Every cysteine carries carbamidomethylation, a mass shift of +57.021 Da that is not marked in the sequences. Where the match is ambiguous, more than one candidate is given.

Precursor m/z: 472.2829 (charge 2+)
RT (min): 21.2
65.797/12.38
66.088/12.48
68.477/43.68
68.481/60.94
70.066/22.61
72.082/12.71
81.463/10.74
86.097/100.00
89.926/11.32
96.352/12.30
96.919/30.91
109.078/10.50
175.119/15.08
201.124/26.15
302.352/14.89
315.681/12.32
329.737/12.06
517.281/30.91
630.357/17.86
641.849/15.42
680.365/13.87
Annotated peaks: {"y1": 175.119, "y5": 517.281, "y6": 630.357, "y6++": 315.681, "b2": 201.124, "imm. P": 70.066, "imm. L/I": 86.097}
Assignment: LSIIGPTSR
Probability: 95%
PTMs: none; Formula: C41H74N12O13; Share of listed intensity explained: 45%; Source protein: Mitogen-activated protein kinase kinase kinase 2 (MAP3K2, Q9Y2U5); Residues: 152-160; Taxon: Homo sapiens; Measured neutral mass: 942.551 Da; Stretches of unproven order: L1-S2, G5-S8

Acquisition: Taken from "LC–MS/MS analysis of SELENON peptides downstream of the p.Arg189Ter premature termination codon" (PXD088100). The sample analysed here came from Homo sapiens. Whole-cell lysates or FLAG immunoprecipitates were gel-separated, reduced, alkylated and digested in-gel with trypsin. Analysis used EASY-nLC 1000 nano-LC-MS/MS on a Q Exactive Plus. Experimental condition: strain: HEK293; material: cultured cells; genotype: expressing wild-type SELENON (FLAG-tagged); treatment: sodium selenite; dose: 1 µM; extract: FLAG immunoprecipitation, gel-separated. Cleaved with trypsin. Fragmented by HCD.